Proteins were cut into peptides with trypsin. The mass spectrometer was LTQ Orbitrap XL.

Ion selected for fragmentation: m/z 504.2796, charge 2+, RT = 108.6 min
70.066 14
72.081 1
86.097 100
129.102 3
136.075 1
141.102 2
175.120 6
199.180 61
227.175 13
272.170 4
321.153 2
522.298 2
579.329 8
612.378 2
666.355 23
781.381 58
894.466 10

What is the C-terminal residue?
It is arginine (R).

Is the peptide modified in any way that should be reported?
None.

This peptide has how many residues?
The peptide has 9 residues.

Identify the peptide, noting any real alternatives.
LLDSGALYR [secure]

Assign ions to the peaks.
L/I immonium (86.097), a2 (199.180), y7 (781.381), y6 (666.355), b2 (227.175), y8 (894.466), y1 (175.120), y4 (522.298), y2-NH3 (321.153), Y immonium (136.075)

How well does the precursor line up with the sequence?
The mass error is -0.1 ppm, as the calculated m/z is 504.2796.

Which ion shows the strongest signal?
That peak, m/z 86.097, is L/I immonium: the immonium ion of leucine or isoleucine.

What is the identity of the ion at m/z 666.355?
m/z 666.355 = y6; the last 6 residues (SGALYR), charge 1+.

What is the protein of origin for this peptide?
Cytidylate kinase (cmk, Q88M04), residues 33 to 41.